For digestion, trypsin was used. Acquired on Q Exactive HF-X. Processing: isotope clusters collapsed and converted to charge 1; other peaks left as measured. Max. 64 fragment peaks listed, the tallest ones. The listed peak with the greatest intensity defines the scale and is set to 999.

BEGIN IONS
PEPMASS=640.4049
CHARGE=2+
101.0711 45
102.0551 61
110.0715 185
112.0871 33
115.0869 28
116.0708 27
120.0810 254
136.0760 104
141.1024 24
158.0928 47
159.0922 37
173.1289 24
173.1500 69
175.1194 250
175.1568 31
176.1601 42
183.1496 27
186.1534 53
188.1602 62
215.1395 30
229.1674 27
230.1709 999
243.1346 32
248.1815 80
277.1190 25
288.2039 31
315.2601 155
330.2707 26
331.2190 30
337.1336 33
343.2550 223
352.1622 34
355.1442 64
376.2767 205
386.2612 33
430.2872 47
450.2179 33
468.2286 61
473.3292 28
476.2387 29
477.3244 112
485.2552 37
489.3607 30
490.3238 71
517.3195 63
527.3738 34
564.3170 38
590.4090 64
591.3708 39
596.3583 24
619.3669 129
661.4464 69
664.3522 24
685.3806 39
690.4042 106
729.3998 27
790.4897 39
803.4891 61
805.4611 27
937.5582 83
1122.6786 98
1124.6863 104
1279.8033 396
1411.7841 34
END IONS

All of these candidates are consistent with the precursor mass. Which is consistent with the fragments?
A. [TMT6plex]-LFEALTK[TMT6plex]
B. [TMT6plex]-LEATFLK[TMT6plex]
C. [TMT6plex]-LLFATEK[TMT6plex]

A fits best.

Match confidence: 99%
Annotation:
102.0551: imm E
120.0810: imm F
230.1709: intact tag
315.2601: a1
343.2550: b1
376.2767: y1
477.3244: y2
490.3238: b2
590.4090: y3
591.3708: a3
619.3669: b3
661.4464: y4
690.4042: b4
790.4897: y5
803.4891: b5
937.5582: y6
1279.8033: p